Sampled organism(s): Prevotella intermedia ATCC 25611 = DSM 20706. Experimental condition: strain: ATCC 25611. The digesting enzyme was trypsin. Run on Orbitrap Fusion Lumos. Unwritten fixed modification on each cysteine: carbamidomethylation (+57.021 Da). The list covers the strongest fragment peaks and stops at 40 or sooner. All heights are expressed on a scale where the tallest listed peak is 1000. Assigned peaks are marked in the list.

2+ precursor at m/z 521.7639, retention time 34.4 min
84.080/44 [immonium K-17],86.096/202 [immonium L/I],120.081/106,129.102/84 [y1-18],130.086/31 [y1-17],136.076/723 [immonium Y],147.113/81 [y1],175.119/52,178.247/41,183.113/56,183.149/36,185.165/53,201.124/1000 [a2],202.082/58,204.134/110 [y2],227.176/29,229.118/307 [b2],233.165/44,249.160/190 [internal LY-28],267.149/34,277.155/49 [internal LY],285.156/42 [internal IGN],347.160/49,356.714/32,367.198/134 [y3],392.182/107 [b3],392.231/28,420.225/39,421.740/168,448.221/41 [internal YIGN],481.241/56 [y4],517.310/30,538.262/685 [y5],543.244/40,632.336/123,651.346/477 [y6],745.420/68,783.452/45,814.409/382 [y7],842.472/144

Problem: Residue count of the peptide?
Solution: It contains 9 residues.

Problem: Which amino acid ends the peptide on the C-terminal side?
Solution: It is lysine (K).

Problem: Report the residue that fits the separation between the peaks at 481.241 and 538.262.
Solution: Gap of 57.021 observed, consistent with residue mass 57.021 for glycine (G).

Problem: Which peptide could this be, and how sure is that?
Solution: DLYIGNYGK (prob. 99%)